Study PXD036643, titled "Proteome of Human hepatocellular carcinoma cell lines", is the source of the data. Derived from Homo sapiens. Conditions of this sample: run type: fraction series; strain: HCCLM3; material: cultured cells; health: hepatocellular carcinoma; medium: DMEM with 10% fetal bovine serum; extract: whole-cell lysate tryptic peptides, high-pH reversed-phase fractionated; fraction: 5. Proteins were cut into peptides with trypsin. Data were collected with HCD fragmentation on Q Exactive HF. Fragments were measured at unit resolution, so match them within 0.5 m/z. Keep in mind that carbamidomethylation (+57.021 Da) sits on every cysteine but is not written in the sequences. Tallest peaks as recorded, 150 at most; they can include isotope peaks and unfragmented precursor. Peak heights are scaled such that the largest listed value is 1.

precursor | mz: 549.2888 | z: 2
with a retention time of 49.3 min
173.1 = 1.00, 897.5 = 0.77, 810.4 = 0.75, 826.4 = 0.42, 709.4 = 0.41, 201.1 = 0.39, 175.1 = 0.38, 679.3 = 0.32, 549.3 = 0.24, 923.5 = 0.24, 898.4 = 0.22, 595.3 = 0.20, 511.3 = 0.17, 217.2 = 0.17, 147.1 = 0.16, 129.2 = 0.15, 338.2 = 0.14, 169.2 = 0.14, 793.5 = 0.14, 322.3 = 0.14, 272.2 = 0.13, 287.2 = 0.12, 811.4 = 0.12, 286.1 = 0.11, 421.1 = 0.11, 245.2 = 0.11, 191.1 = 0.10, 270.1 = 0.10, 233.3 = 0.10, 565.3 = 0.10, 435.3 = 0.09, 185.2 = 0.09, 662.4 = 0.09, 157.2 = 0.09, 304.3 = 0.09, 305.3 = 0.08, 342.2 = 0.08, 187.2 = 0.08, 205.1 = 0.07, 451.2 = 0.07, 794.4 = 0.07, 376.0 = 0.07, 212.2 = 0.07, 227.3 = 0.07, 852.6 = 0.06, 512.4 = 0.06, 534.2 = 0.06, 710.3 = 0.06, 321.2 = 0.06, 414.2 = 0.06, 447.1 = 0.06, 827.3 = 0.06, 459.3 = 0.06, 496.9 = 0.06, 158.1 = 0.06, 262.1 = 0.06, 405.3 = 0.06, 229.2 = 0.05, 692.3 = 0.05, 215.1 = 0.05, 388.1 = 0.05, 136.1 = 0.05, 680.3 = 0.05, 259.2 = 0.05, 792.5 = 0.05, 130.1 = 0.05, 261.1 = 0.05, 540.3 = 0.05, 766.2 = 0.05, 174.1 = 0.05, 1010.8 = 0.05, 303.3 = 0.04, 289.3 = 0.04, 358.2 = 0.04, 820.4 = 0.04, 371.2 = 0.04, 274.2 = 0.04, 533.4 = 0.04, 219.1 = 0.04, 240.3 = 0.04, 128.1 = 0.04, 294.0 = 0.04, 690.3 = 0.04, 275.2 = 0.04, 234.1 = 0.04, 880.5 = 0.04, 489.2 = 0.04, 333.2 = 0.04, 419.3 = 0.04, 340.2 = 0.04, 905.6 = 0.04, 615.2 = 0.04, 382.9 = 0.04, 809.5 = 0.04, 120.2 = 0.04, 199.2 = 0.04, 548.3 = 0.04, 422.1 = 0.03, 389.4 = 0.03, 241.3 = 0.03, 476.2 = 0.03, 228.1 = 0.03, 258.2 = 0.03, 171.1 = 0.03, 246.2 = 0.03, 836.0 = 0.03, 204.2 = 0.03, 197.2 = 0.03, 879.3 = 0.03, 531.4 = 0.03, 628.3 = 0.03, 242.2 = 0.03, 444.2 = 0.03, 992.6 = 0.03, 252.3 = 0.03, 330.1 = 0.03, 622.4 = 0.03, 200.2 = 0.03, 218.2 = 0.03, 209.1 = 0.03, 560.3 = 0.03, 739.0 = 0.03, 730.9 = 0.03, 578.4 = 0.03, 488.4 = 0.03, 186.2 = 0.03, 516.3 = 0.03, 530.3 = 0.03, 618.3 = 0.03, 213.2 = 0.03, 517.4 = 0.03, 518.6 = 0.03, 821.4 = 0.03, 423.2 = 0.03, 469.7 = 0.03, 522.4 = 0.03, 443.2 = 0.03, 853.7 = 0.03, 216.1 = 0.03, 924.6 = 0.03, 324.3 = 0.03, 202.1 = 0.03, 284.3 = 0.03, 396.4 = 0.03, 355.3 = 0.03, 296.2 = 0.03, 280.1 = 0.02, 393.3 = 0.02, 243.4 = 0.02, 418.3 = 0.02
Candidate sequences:
1. SLAFNNIYR (99%)
Formula: C50H76N14O14
Monoisotopic mass: 1096.5665 Da
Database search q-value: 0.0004
From protein: DNA-dependent protein kinase catalytic subunit (PRKDC, P78527)
Protein positions: 1079-1087
Order not shown by the fragments: S1-L2
Peak assignments: 136.1 -> Y immonium, 157.2 -> y1-H2O, 173.1 -> a2, 175.1 -> y1, 201.1 -> b2, 272.2 -> b3, 338.2 -> y2, 419.3 -> b4, 451.2 -> y3, 516.3 -> b5-NH3, 565.3 -> y4, 662.4 -> y5-NH3, 679.3 -> y5, 680.3 -> y5 M+1, 826.4 -> y6, 827.3 -> y6 M+1, 897.5 -> y7, 898.4 -> y7 M+1, 923.5 -> b8, 924.6 -> b8 M+1